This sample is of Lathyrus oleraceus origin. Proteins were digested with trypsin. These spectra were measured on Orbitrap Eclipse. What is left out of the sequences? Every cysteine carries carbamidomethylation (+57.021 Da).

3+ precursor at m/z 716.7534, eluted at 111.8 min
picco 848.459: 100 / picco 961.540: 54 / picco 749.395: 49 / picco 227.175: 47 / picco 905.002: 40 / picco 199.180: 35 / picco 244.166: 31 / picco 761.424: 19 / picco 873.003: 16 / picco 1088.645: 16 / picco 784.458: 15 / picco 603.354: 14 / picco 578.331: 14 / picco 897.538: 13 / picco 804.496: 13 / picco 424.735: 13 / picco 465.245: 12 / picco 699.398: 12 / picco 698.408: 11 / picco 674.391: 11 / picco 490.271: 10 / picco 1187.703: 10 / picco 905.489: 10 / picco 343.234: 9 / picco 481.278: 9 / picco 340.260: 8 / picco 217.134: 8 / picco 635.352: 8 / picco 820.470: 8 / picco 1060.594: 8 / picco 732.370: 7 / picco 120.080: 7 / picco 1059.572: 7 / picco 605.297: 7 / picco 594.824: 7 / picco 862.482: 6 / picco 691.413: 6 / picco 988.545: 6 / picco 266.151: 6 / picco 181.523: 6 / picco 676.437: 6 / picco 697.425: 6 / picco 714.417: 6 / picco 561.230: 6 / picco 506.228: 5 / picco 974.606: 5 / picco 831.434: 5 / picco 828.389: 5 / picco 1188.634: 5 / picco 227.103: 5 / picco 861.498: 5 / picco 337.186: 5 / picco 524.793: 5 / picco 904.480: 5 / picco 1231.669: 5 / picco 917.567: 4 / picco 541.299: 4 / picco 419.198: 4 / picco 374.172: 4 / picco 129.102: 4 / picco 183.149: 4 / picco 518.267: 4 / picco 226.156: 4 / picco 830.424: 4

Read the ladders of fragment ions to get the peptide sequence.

The precursor ion at m/z 716.7534 carries charge 3+, so its neutral mass is 2147.238 Da.

From the C-terminus, the y series, with water plus one proton (19.018) as its origin:
y2 244.166: +225.148 = a gap, perhaps K + P
y3 343.234: +99.068 = V
y4 490.271: +147.037 = M(+15.99)
y5 603.354: +113.083 = L/I
y6 674.391: +71.037 = A
y7 761.424: +87.033 = S
y8 848.459: +87.035 = S
y9 961.540: +113.081 = L/I
y? 1231.669: +270.129 = a gap, perhaps N + R
From the last y ion to the whole peptide (MH+): 916.58 = residues left unassigned

b series read N-terminus first; origin at a proton (1.007):
b2 227.175: +226.168 = possibly L/I + L/I
b3 340.260: +113.085 = L/I
b? 676.437: +336.177 = residues left unassigned
b? 804.496: +128.059 = a gap, perhaps Q, or A + G
b? 974.606: +170.110 = a gap, perhaps A + V, or G + L/I
b? 1088.645: +114.039 = N
b? 1187.703: +99.058 = V

Joining the ladders at b 804.496 and y 1231.669: 113.09 = L/I
Joining the ladders at b 974.606 and y 1231.669: 57.02 = G

The steps fix [226.168]L[336.177][128.059]LGNVLSSALM[Oxidation]V[225.148], where a mass stands for residues that they leave open. L is written for L/I.

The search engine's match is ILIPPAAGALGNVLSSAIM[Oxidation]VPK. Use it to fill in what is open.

The gap of 226.168 is IL, calculated 226.168.
The gap of 336.177 is PPAA, calculated 336.180.
The gap of 128.059 is GA, calculated 128.059.
The gap of 225.148 is PK, calculated 225.148.
The peptide's calculated mass is 2147.239 Da.

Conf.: 99%
What each peak is: 129.102 (y1-H2O) | 199.180 (a2) | 226.156 (y2-H2O) | 227.175 (b2) | 244.166 (y2) | 266.151 (internal-PPA) | 337.186 (internal-PPAA) | 340.260 (b3) | 343.234 (y3) | 419.198 (internal-SAIM[Oxidation]) | 424.735 (y8 2+) | 465.245 (internal-PPAAGA) | 481.278 (y9 2+) | 490.271 (y4) | 603.354 (y5) | 674.391 (y6) | 676.437 (b7) | 697.425 (y7-CH4SO) | 699.398 (y14-H2O 2+) | 761.424 (y7) | 784.458 (y8-CH4SO) | 804.496 (b9) | 831.434 (y8-NH3) | 848.459 (y8) | 873.003 (y19-CH4SO 2+) | 897.538 (y9-CH4SO) | 905.002 (y19 2+) | 961.540 (y9) | 974.606 (b11) | 1088.645 (b12) | 1187.703 (b13) | 1231.669 (y12)